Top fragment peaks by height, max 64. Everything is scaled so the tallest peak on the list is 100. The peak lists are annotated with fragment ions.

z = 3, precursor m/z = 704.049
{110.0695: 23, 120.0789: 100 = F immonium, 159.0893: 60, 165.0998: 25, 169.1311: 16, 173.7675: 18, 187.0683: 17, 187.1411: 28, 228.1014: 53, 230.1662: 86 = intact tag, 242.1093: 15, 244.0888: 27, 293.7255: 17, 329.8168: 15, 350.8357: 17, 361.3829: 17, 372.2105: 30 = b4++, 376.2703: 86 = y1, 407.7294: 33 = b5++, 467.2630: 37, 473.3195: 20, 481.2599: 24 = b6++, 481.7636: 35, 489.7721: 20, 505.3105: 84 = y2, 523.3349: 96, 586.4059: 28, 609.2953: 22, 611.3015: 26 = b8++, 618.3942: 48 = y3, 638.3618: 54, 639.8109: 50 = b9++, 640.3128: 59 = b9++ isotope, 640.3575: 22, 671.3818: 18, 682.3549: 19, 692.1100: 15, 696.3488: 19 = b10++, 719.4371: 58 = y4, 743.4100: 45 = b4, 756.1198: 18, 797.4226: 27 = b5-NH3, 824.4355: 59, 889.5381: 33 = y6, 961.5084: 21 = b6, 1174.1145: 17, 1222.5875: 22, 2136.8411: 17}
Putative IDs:
- [+229.1629]-RELDAFMEGLTLEK[+229.1629] [99%]
Formula: C88[13C]8H158N20[15N]2O28S | Bonds covered: 9 of 13 | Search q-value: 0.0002 | Protein: Zinc finger with KRAB and SCAN domains 16 (Zkscan16, A2ALW2) | Protein positions: 252-265 | Protein's organism: Mus musculus | Order not shown by the fragments: R1-D4, M7-E8

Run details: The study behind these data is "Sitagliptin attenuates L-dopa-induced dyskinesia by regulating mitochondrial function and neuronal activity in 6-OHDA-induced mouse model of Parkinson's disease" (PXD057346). The analysed material came from Mus musculus. Sample details: run type: fraction series; material: striatum; mixed conditions: vehicle + L-dopa and sitagliptin + L-dopa; fraction: fraction 05. Peptides were produced with trypsin as the protease. Mass spectrometer Orbitrap Exploris 240, fragmentation HCD.